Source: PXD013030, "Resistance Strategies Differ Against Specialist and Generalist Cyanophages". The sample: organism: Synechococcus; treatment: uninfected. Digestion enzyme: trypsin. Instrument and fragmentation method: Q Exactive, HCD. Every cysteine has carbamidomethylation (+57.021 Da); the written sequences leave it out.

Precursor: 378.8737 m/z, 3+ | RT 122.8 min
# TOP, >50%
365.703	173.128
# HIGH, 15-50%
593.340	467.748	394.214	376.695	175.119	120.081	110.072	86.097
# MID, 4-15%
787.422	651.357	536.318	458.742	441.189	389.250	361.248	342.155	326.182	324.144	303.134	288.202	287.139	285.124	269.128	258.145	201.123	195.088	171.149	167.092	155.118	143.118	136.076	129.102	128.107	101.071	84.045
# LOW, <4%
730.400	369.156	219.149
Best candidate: TVFGHGFLTR (prob. 0.99)
PTMs: none; Precursor mass error: +1.0 ppm; Backbone bonds with an ion: 7 of 9; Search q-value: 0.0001; Stretches of unproven order: T1-V2, L8-T9
Peak labels:
  175.12 y1
  389.25 y3
  536.32 y4
  593.34 y5
  730.40 y6
  365.70 y6^2
  787.42 y7
  394.21 y7^2
  467.75 y8^2
  201.12 b2
  458.74 y8-H2O^2
  173.13 a2
  167.09 internal GH-CO
  195.09 internal GH
  342.16 internal FGH
  86.10 immonium L/I
  110.07 immonium H
  120.08 immonium F